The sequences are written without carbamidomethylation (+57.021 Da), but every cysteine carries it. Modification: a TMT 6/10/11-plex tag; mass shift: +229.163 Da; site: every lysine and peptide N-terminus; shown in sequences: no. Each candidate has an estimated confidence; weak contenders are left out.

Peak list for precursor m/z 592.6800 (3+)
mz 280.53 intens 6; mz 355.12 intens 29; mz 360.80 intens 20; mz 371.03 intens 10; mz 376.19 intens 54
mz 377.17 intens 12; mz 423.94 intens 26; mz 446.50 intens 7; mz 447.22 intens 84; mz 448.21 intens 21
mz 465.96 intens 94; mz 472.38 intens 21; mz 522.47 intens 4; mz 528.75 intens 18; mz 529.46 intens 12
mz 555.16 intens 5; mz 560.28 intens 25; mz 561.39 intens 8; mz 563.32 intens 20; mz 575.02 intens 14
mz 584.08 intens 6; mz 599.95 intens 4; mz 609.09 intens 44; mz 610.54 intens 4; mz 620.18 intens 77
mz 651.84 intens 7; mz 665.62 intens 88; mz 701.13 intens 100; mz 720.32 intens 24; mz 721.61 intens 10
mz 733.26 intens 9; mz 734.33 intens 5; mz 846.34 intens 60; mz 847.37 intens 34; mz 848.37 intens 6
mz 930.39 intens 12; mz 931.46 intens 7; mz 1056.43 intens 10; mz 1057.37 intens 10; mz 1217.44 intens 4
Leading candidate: QGFGNLPICIAK - confident
PTMs: only the fixed ones; Monoisotopic mass: 1775.0170 Da; Matched intensity: 78%; Neutral mass: 1775.018 Da
Marked peaks: 376.19 y1, 447.22 y2, 560.28 y3, 280.53 y3^2+, 720.32 y4, 360.80 y4^2+, 930.39 y6, 465.96 y6^2+, 522.47 y7^2+, 733.26 b5, 846.34 b6, 423.94 b6^2+, 472.38 b7^2+, 1056.43 b8, 528.75 b8^2+, 609.09 b9^2+, 665.62 b10^2+, 701.13 b11^2+, 599.95 b9-H2O^2+, 377.17 y1 M+1, 448.21 y2 M+1, 561.39 y3 M+1, 734.33 b5 M+1, 847.37 b6 M+1, 931.46 y6 M+1

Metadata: Source species: Saccharomyces cerevisiae. Sample details: run type: fraction series; method: TMT 2-plex, multinotch SPS-MS3, Orbitrap Fusion; fraction: fraction 6. The fragment scans are low resolution (about ±0.5 m/z).